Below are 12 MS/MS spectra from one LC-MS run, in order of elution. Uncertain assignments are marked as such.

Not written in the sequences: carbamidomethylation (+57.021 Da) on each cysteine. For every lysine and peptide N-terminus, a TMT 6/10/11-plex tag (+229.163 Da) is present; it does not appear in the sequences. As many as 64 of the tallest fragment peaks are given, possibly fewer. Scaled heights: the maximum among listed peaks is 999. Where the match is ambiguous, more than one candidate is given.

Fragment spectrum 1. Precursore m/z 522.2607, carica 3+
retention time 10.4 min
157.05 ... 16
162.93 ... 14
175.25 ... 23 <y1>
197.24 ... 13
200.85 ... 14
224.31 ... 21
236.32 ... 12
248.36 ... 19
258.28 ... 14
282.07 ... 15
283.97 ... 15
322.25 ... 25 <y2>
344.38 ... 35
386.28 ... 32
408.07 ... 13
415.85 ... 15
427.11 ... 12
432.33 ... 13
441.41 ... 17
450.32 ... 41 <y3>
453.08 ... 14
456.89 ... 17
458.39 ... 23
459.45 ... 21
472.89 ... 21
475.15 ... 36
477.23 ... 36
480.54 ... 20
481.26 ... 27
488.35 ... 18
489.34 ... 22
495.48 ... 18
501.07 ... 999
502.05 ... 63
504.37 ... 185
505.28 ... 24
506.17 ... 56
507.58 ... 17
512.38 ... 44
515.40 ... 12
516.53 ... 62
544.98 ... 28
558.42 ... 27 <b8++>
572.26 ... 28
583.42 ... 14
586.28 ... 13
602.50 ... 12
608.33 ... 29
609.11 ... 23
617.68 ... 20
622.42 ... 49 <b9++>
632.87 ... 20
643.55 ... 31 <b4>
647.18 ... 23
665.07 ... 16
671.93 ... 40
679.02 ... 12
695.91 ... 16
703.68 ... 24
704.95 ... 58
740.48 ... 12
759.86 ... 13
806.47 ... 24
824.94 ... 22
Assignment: TQLAPHSEQM(ox)R + a sodium ion in place of a proton (+21.982 Da) (site open) - 40%; alternatively something unlisted - 60%

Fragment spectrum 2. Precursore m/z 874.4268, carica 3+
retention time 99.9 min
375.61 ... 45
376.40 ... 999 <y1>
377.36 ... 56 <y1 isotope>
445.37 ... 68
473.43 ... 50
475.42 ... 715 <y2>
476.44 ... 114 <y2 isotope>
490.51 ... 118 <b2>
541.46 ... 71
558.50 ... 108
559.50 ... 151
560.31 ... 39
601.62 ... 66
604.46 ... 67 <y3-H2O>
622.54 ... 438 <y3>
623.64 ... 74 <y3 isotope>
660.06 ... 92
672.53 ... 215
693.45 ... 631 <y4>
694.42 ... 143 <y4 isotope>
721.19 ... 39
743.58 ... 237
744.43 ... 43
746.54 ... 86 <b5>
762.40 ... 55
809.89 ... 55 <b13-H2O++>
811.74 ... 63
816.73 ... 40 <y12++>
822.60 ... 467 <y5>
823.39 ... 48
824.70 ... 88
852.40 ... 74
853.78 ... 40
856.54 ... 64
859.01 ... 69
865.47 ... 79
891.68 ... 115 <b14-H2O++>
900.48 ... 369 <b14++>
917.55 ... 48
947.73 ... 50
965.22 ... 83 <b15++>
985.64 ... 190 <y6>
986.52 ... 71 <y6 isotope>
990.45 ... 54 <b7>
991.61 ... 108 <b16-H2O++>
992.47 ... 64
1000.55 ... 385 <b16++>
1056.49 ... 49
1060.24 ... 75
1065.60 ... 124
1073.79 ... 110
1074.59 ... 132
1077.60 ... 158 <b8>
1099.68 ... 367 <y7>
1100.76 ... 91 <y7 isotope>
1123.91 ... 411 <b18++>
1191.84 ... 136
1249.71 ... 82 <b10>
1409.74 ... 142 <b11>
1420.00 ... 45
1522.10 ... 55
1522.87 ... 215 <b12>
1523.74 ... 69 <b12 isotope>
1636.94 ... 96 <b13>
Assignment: LM(ox)AGQEDSN(deam)GCINYEAFVK - 98%
Chemical formula: C107[13C]8H179N25[15N]2O38S2; Protein: Myosin light chain 3 (Myl3, P09542); Species: Mus musculus

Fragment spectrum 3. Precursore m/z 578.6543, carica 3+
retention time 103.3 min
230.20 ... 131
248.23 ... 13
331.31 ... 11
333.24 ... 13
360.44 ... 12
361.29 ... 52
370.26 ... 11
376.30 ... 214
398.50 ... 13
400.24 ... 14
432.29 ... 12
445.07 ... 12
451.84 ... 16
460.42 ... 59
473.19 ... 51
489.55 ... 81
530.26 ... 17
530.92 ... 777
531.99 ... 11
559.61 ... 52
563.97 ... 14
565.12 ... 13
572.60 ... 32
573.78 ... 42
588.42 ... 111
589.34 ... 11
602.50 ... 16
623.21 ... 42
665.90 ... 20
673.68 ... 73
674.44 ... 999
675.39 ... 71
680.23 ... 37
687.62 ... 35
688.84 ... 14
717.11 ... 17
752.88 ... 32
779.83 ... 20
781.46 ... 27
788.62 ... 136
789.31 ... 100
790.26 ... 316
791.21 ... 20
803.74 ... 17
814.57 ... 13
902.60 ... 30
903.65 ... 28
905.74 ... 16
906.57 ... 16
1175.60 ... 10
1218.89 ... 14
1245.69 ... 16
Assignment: no peptide assigned

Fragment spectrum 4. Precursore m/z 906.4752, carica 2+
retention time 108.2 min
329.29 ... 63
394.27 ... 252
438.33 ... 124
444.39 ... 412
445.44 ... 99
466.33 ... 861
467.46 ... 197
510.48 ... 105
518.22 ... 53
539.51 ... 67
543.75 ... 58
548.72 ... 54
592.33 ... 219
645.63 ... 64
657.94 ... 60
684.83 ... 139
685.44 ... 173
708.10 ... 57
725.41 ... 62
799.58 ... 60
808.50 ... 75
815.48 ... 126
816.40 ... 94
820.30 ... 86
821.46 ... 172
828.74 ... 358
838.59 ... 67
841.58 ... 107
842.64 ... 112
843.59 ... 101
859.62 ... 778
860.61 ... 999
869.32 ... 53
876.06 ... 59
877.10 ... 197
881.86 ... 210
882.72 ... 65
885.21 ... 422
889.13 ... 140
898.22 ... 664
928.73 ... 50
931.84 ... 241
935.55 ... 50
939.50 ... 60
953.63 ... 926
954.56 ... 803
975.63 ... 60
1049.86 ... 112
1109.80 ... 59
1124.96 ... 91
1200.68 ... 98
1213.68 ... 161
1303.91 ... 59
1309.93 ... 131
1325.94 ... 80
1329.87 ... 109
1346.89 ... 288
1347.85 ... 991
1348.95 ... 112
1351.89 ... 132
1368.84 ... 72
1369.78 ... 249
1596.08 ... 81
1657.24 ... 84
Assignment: unidentified

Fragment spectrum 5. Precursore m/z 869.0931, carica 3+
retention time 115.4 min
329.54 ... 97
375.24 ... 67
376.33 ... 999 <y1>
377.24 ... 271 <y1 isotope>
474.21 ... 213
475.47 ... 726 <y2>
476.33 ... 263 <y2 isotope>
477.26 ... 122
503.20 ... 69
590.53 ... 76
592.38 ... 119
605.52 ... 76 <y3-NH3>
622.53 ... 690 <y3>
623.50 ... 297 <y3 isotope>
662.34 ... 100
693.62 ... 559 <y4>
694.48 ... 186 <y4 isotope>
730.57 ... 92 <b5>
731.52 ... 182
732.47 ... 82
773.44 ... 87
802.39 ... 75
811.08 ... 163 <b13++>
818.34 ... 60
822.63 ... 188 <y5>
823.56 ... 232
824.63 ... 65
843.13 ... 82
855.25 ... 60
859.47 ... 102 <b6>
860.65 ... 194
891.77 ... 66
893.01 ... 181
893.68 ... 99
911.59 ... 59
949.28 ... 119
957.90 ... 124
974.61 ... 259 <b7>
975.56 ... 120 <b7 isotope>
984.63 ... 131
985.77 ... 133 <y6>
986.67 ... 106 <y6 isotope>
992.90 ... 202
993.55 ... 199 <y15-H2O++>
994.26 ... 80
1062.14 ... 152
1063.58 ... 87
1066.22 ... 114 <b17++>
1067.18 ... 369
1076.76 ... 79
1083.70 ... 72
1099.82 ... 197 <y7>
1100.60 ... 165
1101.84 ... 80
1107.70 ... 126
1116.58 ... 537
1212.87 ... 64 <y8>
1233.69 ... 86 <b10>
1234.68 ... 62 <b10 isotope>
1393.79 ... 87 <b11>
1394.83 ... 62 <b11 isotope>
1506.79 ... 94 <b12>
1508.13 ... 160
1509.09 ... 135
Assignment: LMAGQEDSN(deam)GCINYEAFVK - 85%; alternatively LMAGQ(deam)EDSNGCINYEAFVK - 10%
Chemical formula: C107[13C]8H179N25[15N]2O37S2; Protein: Myosin light chain 3 (Myl3, P09542); Species: Mus musculus

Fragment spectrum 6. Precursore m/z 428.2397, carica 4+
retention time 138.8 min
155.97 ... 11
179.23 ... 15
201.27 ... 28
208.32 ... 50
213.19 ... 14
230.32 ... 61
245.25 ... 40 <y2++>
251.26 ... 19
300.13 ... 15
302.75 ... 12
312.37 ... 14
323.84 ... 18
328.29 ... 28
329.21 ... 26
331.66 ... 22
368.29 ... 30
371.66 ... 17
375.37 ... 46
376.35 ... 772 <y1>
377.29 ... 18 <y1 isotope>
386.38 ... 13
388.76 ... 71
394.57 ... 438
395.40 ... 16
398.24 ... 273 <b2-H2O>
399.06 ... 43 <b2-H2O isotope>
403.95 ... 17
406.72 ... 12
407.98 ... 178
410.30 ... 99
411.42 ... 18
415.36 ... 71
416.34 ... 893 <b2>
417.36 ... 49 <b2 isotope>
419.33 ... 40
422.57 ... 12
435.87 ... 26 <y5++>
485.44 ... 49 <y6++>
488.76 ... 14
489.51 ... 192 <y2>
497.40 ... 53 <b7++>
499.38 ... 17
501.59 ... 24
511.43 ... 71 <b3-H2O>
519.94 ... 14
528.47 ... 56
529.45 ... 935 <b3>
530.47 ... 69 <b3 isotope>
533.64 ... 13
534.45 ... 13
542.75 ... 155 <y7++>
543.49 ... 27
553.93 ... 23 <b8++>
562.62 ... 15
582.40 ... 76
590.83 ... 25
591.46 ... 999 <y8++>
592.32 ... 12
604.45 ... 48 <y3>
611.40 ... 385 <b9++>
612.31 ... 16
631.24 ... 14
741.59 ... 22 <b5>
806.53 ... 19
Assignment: VSLPDVDLDLK with a calcium ion in place of two protons (+37.947 Da) (unlocalised) - 90%
Protein: AHNAK nucleoprotein (Ahnak, E9Q616); Species: Mus musculus

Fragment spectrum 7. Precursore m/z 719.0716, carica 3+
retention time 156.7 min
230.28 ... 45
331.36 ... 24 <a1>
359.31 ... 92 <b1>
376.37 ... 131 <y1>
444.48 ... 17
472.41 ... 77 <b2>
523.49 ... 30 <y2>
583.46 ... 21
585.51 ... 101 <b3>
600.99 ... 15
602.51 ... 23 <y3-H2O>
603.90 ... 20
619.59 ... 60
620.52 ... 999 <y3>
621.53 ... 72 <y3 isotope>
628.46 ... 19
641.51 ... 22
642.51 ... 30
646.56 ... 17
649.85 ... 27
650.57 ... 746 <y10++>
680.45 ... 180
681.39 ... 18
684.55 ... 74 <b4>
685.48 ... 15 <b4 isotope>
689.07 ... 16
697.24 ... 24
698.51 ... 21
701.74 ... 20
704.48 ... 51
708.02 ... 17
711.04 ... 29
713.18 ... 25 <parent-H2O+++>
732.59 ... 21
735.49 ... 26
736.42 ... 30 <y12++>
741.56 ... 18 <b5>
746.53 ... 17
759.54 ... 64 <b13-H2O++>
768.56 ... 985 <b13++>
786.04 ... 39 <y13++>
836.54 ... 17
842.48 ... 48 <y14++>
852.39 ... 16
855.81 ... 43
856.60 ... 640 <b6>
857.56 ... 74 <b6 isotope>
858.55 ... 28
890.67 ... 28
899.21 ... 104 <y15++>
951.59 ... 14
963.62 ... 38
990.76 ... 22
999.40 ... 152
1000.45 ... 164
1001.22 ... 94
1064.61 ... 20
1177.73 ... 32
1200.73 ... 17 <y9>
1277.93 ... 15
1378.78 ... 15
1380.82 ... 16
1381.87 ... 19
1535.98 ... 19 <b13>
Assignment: EILVGDVGATITDPFK and a sodium ion in place of a proton (+21.982 Da), position not fixed by the fragments - 90%
Protein: Destrin (Dstn, Q9R0P5); Species: Mus musculus

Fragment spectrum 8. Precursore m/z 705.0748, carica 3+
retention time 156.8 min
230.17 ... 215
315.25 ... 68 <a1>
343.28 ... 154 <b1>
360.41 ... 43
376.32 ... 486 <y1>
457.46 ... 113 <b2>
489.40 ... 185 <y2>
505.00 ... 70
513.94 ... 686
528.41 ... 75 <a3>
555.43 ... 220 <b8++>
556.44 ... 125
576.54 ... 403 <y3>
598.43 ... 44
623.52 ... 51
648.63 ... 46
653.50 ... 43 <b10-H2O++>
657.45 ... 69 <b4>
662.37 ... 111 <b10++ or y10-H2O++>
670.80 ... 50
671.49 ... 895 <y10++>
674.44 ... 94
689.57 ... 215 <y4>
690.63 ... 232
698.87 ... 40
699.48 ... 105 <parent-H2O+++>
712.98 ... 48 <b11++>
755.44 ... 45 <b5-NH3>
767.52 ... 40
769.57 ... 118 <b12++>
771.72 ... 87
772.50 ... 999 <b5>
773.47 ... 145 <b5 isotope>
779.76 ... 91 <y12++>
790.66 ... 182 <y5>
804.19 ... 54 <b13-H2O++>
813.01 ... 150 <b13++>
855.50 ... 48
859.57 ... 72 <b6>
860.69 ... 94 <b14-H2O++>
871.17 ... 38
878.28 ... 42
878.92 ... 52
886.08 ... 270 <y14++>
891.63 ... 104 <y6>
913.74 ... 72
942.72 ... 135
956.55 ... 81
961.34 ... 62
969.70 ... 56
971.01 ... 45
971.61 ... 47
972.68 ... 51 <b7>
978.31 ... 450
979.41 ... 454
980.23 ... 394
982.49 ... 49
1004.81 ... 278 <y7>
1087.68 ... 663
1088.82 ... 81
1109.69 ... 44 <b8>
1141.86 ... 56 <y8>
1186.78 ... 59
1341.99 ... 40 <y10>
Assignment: INVTDSLDLTTLSIK with a sodium ion in place of a proton (+21.982 Da) (unlocalised) - 90%

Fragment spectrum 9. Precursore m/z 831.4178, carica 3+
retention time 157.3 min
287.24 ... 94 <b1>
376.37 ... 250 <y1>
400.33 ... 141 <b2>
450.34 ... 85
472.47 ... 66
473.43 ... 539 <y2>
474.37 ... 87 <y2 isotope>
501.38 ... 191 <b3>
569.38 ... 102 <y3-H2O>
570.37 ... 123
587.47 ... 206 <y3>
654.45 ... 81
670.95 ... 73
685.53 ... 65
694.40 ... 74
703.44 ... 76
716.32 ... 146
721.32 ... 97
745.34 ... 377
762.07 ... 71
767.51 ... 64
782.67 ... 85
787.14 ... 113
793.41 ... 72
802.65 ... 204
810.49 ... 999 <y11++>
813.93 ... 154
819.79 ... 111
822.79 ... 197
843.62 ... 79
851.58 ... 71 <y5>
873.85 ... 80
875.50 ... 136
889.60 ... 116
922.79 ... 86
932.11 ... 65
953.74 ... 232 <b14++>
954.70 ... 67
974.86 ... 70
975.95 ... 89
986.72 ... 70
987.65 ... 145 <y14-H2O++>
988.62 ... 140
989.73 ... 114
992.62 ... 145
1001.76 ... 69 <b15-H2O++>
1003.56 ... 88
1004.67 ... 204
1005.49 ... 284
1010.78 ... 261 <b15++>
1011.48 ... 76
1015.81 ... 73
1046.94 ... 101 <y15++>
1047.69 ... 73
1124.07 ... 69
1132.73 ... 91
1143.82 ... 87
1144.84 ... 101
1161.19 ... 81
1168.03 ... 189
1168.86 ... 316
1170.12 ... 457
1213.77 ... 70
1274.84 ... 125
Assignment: GITWGEDTLM(ox)EYLENPK plus a sodium ion in place of a proton (+21.982 Da), site not determined - 45%; alternatively GITW(ox)GEDTLMEYLENPK, carrying a sodium ion in place of a proton (+21.982 Da) at an undetermined site - 40%
Protein: Cytochrome c, somatic (Cycs, P62897); Species: Mus musculus

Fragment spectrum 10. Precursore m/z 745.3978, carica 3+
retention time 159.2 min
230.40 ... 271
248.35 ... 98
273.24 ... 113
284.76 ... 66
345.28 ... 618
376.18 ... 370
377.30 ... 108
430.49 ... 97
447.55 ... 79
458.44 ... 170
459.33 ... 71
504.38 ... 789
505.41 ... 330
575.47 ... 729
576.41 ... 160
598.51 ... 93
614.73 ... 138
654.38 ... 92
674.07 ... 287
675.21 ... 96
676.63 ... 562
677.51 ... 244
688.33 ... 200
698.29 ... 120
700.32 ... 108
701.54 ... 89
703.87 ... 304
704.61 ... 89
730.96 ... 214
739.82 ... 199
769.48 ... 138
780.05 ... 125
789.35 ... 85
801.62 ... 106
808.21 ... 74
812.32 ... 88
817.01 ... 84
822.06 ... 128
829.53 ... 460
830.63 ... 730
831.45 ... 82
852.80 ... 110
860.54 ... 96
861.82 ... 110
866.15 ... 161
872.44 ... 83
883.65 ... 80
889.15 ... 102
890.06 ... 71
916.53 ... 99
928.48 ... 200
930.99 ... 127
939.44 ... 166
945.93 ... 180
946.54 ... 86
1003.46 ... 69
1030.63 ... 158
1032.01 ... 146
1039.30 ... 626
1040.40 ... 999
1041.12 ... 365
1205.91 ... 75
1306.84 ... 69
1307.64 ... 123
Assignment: no peptide assigned

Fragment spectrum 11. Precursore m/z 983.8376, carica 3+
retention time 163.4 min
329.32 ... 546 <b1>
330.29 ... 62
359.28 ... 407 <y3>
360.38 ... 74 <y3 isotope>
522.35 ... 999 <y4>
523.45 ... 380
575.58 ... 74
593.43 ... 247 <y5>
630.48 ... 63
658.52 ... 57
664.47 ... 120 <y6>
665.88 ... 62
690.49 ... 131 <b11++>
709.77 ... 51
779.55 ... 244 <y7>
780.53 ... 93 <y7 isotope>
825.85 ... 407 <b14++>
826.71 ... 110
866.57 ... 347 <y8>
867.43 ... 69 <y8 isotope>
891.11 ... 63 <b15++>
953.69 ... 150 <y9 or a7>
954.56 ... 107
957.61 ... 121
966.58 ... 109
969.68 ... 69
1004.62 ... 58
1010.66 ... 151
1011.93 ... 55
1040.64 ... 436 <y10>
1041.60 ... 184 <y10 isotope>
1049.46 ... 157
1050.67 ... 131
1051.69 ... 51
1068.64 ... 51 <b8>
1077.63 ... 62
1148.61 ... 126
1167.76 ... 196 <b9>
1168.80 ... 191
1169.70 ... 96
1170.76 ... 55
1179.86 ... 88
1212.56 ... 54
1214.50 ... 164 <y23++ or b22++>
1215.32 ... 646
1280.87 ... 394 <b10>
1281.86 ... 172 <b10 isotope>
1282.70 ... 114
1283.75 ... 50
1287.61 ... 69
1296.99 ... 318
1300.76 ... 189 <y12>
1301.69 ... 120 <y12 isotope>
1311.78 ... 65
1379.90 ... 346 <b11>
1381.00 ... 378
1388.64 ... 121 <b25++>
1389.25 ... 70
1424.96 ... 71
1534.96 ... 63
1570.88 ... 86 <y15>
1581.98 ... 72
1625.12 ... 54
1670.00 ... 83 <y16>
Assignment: VPPETIDSVIVGNVMQ(deam)SSSDAAYLAR - 60%; alternatively VPPETIDSVIVGN(deam)VMQSSSDAAYLAR - 30%
Protein: 3-ketoacyl-CoA thiolase, mitochondrial (Acaa2, Q8BWT1); Species: Mus musculus

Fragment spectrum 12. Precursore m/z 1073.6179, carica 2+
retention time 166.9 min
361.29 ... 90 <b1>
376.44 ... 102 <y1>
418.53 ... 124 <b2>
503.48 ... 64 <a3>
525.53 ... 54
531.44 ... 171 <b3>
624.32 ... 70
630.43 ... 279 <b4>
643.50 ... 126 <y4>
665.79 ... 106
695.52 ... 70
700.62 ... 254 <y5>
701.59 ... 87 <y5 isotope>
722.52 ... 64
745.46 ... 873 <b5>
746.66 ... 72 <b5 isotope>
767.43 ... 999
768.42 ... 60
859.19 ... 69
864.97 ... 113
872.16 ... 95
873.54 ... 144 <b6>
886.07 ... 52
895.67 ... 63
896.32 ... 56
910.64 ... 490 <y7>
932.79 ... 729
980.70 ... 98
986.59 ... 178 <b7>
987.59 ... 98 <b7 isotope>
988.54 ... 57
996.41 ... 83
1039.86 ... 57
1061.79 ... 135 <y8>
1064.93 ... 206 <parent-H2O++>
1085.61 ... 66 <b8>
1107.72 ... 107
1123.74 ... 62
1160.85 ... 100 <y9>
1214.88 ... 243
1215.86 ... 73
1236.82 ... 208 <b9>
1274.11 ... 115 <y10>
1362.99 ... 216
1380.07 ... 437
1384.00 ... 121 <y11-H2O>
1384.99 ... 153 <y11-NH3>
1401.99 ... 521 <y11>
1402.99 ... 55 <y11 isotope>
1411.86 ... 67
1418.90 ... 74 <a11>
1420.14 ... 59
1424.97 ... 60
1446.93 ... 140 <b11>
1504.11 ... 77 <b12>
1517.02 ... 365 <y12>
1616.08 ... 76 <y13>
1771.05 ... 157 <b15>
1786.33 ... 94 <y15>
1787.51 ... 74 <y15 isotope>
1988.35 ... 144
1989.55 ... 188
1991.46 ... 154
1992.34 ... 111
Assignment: MGLVDQLVEPLGPGIK with a sodium ion in place of a proton (+21.982 Da); the site is not settled - 90%
Protein: Trifunctional enzyme subunit alpha, mitochondrial (Hadha, Q8BMS1); Species: Mus musculus

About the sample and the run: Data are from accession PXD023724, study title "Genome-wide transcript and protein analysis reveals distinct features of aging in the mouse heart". Species sampled: Mus musculus. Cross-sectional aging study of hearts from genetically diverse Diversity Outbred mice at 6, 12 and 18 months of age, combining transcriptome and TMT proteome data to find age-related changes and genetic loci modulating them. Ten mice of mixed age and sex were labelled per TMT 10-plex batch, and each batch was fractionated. Conditions of this sample: strain: Diversity Outbred; material: heart; mixed in run: 10 mice of ages 6, 12 and 18 months, both sexes. The enzyme used for digestion was trypsin. Instrument used: Orbitrap Fusion. Fragmentation used: CID. Expect fragment mass errors of up to 0.5 m/z.